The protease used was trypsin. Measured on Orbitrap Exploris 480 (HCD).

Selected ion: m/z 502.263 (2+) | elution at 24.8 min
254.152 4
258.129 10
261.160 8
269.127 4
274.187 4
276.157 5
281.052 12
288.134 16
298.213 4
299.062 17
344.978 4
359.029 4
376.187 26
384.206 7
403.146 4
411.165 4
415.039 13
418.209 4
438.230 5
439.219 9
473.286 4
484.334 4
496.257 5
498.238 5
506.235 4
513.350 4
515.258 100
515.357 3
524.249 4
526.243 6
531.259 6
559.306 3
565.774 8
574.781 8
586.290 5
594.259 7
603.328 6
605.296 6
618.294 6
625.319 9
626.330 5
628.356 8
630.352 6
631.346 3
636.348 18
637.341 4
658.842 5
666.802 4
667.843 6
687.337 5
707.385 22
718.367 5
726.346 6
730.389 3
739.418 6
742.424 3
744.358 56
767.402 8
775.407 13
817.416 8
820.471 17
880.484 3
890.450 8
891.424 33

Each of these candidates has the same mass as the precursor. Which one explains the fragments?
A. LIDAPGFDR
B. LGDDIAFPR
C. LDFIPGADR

Answer: C
How many b and y ions does each candidate match? 1 for A, 1 for B and 6 for C.

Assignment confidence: 98%
Fragment matches:
258.129,y5^2
376.187,b3
418.209,y4
498.238,y5-NH3
515.258,y5
775.407,y7
890.450,y8